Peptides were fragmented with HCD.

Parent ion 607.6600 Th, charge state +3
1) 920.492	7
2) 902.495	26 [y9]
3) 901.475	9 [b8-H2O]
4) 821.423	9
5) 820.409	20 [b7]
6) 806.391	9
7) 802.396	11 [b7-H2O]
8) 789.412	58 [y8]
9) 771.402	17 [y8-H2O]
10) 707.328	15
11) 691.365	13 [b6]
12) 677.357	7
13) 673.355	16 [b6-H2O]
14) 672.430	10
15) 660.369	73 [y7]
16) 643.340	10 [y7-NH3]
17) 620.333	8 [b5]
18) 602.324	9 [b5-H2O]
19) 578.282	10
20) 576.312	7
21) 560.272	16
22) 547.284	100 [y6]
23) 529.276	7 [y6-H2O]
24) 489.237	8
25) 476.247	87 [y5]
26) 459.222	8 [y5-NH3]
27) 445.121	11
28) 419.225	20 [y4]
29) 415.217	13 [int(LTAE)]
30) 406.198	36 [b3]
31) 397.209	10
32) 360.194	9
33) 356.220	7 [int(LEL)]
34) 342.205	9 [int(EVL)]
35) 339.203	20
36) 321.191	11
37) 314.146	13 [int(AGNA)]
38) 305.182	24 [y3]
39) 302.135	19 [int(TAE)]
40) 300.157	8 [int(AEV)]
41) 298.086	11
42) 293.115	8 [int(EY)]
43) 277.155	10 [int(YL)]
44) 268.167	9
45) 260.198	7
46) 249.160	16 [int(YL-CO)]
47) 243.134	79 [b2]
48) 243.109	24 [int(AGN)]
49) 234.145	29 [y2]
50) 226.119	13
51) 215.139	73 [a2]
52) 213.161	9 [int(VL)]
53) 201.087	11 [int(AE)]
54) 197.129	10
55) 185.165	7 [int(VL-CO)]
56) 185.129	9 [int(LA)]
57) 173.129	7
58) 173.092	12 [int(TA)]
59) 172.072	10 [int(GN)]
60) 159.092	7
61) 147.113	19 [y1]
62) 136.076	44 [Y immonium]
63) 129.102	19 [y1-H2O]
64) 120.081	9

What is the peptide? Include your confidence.
LEYLTAEVLELAGNASK (99%)

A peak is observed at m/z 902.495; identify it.
m/z 902.495 is identified as y9, representing the last 9 residues (LELAGNASK), charge 1+.